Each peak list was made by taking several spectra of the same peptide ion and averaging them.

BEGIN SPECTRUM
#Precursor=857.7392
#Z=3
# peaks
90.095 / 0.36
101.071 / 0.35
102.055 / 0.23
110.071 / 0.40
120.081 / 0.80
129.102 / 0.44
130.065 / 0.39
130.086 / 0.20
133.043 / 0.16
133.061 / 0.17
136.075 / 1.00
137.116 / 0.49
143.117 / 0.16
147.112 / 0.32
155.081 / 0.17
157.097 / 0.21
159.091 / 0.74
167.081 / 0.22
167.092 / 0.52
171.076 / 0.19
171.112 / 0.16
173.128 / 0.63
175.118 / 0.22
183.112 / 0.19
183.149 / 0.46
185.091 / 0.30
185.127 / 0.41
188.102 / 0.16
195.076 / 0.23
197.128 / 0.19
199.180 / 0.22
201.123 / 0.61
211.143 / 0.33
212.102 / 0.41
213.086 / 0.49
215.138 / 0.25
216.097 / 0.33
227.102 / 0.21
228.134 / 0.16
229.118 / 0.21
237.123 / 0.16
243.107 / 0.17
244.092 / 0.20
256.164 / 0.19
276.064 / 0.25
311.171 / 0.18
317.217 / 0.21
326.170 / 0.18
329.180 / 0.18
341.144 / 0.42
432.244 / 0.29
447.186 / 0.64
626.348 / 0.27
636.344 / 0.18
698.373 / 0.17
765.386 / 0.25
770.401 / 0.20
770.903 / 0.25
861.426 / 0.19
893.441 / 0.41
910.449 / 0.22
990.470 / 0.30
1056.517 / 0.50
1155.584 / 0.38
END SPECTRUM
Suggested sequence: NTLLHEQW(cm)C(cam)DLLEENSVDAVK (probable, 90%)
PTMs: carboxymethylation on W8 and carbamidomethylation on C9; Molecular formula: C110H171N29O40S; Calculated mass: 2570.1959 Da; Share of listed intensity explained: 23%; Bonds covered: 7 of 20; Taxon: Escherichia coli
What each peak is: y1 147.11, y3 317.22, y4 432.24, y8 861.43, y9 990.47, b2 216.10, b3 329.18, y1-H2O 129.10, y1-NH3 130.09, b3-H2O 311.17, a2 188.10, immonium Q 101.07, immonium E 102.06, immonium H 110.07, immonium C(cam) 133.04, immonium W 159.09

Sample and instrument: The sample material stems from Escherichia coli. Fragmentation: HCD.